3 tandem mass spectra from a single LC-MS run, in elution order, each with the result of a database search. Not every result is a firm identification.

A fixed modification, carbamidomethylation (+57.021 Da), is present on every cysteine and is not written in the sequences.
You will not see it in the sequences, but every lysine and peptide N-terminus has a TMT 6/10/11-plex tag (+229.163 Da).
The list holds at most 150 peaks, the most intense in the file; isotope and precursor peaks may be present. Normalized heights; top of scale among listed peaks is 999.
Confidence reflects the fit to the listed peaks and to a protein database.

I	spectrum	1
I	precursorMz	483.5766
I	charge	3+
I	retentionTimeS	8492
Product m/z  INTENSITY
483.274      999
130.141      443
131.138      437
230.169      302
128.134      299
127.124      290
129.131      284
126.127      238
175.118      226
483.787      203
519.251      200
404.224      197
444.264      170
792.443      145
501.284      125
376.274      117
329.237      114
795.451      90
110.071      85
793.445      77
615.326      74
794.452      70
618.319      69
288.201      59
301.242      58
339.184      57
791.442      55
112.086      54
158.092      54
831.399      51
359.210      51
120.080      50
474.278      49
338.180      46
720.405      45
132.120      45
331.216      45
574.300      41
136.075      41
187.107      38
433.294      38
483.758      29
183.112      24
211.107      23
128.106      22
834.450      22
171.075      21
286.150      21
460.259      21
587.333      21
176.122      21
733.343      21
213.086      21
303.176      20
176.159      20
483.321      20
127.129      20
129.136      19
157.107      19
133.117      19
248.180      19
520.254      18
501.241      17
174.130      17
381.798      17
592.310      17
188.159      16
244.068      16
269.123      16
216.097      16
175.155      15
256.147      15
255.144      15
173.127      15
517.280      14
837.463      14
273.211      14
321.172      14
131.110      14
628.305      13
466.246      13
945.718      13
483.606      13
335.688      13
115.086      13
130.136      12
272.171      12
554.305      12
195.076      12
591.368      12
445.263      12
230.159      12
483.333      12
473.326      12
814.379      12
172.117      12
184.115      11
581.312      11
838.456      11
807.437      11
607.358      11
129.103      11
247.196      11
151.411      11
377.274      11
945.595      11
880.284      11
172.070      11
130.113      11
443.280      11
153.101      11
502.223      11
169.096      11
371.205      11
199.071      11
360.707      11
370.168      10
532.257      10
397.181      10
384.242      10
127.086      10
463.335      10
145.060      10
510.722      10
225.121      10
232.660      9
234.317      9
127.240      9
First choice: VN[+0.9840]GNTDVDTQR
Conf.: 0.99
Alternative assignments: none close
Calculated mass: 1447.7106 Da
Intensity explained: 53%
Precursor neutral mass: 1447.708 Da
Peaks accounted for: 175.118 (y1), 303.176 (y2), 404.224 (y3), 519.251 (y4), 618.319 (y5), 733.343 (y6), 329.237 (b1), 444.264 (b2), 501.284 (b3), 615.326 (b4), 831.399 (b6), 157.107 (y1-H2O), 158.092 (y1-NH3), 286.150 (y2-NH3), 501.241 (y4-H2O), 502.223 (y4-NH3), 814.379 (b6-NH3), 301.242 (a1), 587.333 (a4), 112.086 (R-NH3 immonium), 230.169 (tag ion), 126.127 (reporter), 127.124 (reporter), 127.129 (reporter), 128.134 (reporter), 129.131 (reporter), 129.136 (reporter), 130.136 (reporter), 130.141 (reporter), 131.138 (reporter), 176.122 (y1 iso1), 520.254 (y4 iso1)

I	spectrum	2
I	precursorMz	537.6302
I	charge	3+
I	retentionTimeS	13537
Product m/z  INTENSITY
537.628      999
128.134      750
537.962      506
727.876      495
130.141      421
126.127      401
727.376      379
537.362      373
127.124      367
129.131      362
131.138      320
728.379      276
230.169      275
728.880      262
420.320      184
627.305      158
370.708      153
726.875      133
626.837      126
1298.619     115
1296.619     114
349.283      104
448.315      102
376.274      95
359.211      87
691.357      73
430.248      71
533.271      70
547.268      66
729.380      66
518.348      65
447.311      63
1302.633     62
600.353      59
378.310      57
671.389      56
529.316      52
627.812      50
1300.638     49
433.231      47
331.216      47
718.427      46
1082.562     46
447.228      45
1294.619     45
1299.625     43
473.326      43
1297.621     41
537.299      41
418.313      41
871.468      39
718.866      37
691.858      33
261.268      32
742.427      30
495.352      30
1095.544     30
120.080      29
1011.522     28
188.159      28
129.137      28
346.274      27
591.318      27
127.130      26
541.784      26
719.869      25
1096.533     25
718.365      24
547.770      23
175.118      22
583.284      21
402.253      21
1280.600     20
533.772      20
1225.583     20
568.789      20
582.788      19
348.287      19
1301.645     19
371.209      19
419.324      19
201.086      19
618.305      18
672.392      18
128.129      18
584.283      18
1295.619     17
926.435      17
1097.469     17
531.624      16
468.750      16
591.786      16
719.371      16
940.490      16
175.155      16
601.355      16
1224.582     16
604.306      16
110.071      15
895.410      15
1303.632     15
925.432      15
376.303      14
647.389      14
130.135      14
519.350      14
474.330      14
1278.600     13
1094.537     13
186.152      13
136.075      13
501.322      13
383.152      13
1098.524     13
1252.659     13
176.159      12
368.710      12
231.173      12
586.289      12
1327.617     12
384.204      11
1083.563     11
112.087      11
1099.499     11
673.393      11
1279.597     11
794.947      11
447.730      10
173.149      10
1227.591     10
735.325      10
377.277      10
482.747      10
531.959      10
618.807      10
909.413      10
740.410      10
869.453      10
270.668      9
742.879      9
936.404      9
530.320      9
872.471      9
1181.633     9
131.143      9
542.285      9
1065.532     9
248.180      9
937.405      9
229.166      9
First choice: no confident match
Precursor neutral mass: 1609.869 Da

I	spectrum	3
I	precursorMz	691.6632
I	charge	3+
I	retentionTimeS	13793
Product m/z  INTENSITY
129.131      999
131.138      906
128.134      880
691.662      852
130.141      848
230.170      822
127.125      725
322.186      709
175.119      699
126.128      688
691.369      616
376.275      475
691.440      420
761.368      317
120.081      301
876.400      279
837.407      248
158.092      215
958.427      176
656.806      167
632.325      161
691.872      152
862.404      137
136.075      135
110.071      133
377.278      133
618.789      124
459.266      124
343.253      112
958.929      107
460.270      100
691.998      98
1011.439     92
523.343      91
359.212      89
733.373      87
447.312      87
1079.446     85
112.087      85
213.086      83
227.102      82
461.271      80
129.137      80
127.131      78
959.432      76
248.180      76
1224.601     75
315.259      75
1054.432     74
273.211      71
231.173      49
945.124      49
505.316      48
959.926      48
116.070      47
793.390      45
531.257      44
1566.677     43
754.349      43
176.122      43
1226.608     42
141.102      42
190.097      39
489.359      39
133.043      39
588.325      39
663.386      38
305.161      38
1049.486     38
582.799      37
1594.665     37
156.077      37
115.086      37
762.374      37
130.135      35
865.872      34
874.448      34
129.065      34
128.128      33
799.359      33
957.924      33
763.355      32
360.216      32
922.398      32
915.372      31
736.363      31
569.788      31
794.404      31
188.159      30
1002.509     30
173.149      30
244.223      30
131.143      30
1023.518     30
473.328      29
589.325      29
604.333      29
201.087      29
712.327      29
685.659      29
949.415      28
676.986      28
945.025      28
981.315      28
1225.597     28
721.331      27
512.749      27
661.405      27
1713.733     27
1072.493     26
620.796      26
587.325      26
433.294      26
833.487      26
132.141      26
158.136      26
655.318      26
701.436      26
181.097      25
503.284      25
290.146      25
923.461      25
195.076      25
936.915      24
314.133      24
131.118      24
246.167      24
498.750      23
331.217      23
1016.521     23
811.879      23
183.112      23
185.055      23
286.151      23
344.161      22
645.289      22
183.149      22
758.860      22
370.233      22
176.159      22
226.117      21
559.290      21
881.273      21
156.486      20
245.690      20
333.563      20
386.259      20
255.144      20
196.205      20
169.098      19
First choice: ICEELQPDTTSPEFR, carrying a sodium ion in place of a proton (+21.982 Da) at an undetermined site
Conf.: 0.90
Alternative assignments: none close
Precursor neutral mass: 2071.968 Da
Peaks accounted for: 175.119 (y1), 322.186 (y2), 226.117 (y3^2), 736.363 (y6), 837.407 (y7), 656.806 (y11^2), 721.331 (y12^2), 865.872 (y14^2), 343.253 (b1), 503.284 (b2), 632.325 (b3), 761.368 (b4), 874.448 (b5), 1002.509 (b6), 158.092 (y1-NH3), 305.161 (y2-NH3), 531.257 (y4-NH3), 1054.432 (y9-NH3), 712.327 (y12-H2O^2), 315.259 (a1), 604.333 (a3), 733.373 (a4), 685.659 (p-H2O^3), 691.662 (p^3), 314.133 (SPE internal), 112.087 (R-NH3 immonium), 120.081 (F immonium), 133.043 (C(cam) immonium), 230.170 (tag ion), 126.128 (reporter), 127.125 (reporter), 127.131 (reporter), 128.128 (reporter), 128.134 (reporter), 129.131 (reporter), 129.137 (reporter), 130.135 (reporter), 130.141 (reporter), 131.138 (reporter), 131.143 (reporter), 132.141 (reporter iso1), 176.122 (y1 iso1), 231.173 (tag ion iso1), 691.998 (p^3 iso1), 762.374 (b4 iso1)

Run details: The sample was prepared from Chlamydomonas reinhardtii. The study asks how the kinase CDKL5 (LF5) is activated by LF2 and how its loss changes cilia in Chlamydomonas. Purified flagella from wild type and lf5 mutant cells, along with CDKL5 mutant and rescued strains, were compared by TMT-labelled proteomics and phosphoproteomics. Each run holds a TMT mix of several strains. The protease used was trypsin. Spectra were acquired by HCD fragmentation.